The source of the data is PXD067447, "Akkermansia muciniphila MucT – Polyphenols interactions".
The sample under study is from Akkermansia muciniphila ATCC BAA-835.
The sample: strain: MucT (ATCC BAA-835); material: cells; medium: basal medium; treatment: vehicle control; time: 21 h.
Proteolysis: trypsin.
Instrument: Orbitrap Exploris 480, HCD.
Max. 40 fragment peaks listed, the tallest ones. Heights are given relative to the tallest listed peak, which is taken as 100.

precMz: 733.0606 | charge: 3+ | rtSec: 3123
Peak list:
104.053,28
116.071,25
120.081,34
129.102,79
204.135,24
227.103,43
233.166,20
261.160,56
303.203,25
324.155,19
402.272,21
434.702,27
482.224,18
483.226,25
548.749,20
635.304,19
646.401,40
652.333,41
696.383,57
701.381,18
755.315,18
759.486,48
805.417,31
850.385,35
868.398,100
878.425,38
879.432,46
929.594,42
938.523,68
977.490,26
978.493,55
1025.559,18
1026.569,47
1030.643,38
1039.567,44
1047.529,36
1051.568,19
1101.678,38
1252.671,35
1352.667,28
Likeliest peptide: IGHC[Propionamide]GTLDPMATGLLMLVVGK (0.70)
Neutral mass: 2196.160 Da
Fragment assignments:
ion	m/z
M immonium	104.05
y1-H2O+	129.10
y2+	204.14
y3+	303.20
y4+	402.27
b8++	434.70
b4+	482.22
b9++	483.23
b10++	548.75
y6+	646.40
y7+	759.49
b8-H2O+	850.39
b8+	868.40
y9+	929.59
y10+	1030.64
y11+	1101.68